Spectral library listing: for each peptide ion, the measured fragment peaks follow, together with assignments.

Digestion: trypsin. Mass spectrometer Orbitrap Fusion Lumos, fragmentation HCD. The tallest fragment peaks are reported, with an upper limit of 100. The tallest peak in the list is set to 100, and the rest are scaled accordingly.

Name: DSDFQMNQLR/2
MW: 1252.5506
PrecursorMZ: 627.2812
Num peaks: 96
115.086 5
120.080 35 immonium F
129.065 5
129.102 24
129.106 4
130.049 5
130.086 9
136.075 68
138.404 5
143.117 14
144.675 5
147.112 17
155.081 6
156.333 6
163.987 7
171.112 11
175.071 19 a2
175.118 30 y1
178.053 7
178.258 30
178.268 100
184.621 7
185.055 12 b2-H2O
187.071 17
193.097 8
193.405 6
199.180 8
200.139 8
201.123 16
203.066 16 b2
212.139 6
215.138 41
217.772 6
221.091 61
223.142 6
234.144 7
235.107 16
235.372 6
243.133 26
247.514 5
261.155 18
263.101 10
272.175 8
277.115 7
284.123 17
286.139 74
288.202 17 y2
296.900 6
300.081 28 b3-H2O
300.154 8
304.626 7
306.158 7
309.120 7
318.092 60 b3
350.133 17 internal SDF
353.073 6
371.228 13
380.145 8
383.190 9
399.223 12
416.260 9 y3
437.165 10 a4
452.249 58
465.158 7 b4
512.289 9 y4-H2O
514.256 9
516.258 13
521.308 18
522.265 13
530.303 43 y4
564.242 16
610.289 10
618.302 10
620.378 9
622.268 9
643.341 10
661.343 98 y5
693.286 49
772.376 21 y6-NH3
789.401 94 y6
806.441 22
856.348 97
881.459 15
901.430 9
903.491 93
936.469 27 y7
954.429 10
969.430 33
1010.500 48
1043.529 16
1051.496 26 y8
1084.457 31
1089.552 12
1139.519 7
1140.547 14
1141.480 49
P(correct): 99%

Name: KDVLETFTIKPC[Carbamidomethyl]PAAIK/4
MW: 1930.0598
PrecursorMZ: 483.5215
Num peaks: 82
171.112 31
175.119 23
177.102 10
178.259 39
178.269 50
181.097 10
183.113 7
185.091 7
187.071 6
187.107 9
187.144 30
193.901 6
195.611 6
197.128 9
199.107 17
199.180 7
206.492 6
209.091 7
215.138 8
218.150 6
221.128 32
226.118 9 b2-H2O
240.135 10 internal PAA
244.129 21 b2
248.079 6
249.122 7
250.165 9 y5(2+)
252.134 7
254.628 6
255.249 6
258.090 14
260.196 14 y2
288.203 15
295.406 7
298.116 8
320.688 9
325.185 8 b3-H2O
326.171 8 b3-NH3
343.197 25 b3
378.707 9 y7(2+)
379.706 9
385.708 9
394.221 7
409.673 9
428.288 12 a4
442.754 33 y8(2+)
450.682 12
456.281 37 b4
459.191 10
459.688 13
468.195 8
474.517 8
497.217 15 internal PC[Carbamidomethyl]PAA
499.324 21 y5
532.141 8
549.820 54 y10(2+)
581.430 8
585.323 35 b5
606.328 10
610.301 13 internal PC[Carbamidomethyl]PAAI
614.350 10 y11-H2O(2+)
623.355 28 y11(2+)
625.314 7
664.871 16 y12-H2O(2+)
668.361 17 b6-H2O
673.877 9 y12(2+)
674.381 9 y12(2+) isotope
686.372 30 b6
695.317 17
738.395 13 y13(2+)
756.406 93 y7
766.357 30
767.357 85
850.397 10
867.402 21
868.405 100
878.389 12
884.499 27 y8
998.582 8
1141.992 9
1492.712 8
1717.263 8
P(correct): 99%